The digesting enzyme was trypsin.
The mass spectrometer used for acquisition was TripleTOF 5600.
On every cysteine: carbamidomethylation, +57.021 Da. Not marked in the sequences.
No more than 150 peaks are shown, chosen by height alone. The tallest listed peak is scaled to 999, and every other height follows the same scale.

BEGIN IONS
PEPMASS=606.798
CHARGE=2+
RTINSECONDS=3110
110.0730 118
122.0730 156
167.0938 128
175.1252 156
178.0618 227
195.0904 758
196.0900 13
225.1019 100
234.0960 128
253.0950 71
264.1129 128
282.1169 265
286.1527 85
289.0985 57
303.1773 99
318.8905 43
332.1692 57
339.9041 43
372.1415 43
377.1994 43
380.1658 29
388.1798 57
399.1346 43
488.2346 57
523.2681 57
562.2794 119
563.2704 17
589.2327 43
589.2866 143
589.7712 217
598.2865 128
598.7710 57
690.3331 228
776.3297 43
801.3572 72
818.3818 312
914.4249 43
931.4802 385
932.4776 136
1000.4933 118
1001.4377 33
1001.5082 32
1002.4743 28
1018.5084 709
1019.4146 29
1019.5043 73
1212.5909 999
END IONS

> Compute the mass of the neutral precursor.
Mass (neutral) 1211.581 Da, computed as (m/z − 1.00728) × 2.

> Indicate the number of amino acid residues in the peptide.
The peptide is 10 residues long.

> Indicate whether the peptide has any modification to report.
No, there is none to report.

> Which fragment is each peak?
303.1773	y2+
562.2794	y4+
690.3331	y5+
818.3818	y6+
931.4802	y7+
1018.5084	y8+
195.0904	b2+
282.1169	b3+
523.2681	b5+
286.1527	y2-NH3+
801.3572	y6-NH3+
1000.4933	y8-H2O+
264.1129	b3-H2O+
377.1994	b4-H2O+
167.0938	a2+
598.2865	prec-NH3++
1212.5909	prec+
289.0985	int(QC)
110.0730	immonium H
932.4776	y7+ isotope
1019.5043	y8+ isotope

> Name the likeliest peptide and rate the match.
GHSLQQCVQR
Probability: 99%